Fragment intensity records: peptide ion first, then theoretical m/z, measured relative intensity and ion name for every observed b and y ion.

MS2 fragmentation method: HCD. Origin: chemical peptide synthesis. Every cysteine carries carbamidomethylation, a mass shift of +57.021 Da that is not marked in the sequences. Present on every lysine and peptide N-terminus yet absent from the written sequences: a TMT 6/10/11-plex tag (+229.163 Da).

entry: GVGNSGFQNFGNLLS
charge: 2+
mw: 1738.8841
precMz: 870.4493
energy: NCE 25
m_z: [219.134, 386.260, 443.282, 557.324, 644.357, 701.378, 764.394, 848.446, 976.505, 1090.548, 1237.616, 1294.638, 1408.681]
I: [9, 36, 9, 36, 27, 27, 9, 91, 100, 73, 45, 18, 27]
label: ["y2", "b2", "b3", "b4", "b5", "b6", "y7", "b7", "b8", "b9", "b10", "b11", "b12"]

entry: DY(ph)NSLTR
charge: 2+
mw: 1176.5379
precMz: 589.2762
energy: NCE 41
m_z: [175.119, 276.167, 345.197, 389.251, 476.283, 588.227, 590.326, 702.270, 789.302, 833.355, 902.386]
I: [100, 22, 28, 10, 8, 10, 4, 21, 25, 15, 4]
label: ["y1", "y2", "b1", "y3", "y4", "b2", "y5", "b3", "b4", "y6", "b5"]

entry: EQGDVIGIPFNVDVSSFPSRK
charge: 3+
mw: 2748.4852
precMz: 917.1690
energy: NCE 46
m_z: [358.734, 359.213, 376.276, 487.271, 532.377, 544.293, 568.835, 619.409, 659.320, 716.462, 758.388, 863.530, 871.472, 928.494, 950.562, 1037.594, 1041.578, 1136.662, 1251.689, 1708.922]
I: [2, 22, 22, 10, 2, 5, 5, 1, 100, 5, 34, 2, 11, 27, 2, 4, 4, 6, 3, 1]
label: ["y4 2+", "b1", "y1", "b2", "y2", "b3", "y8 2+", "y3", "b4", "y4", "b5", "y5", "b6", "b7", "y6", "y7", "b8", "y8", "y9", "y13"]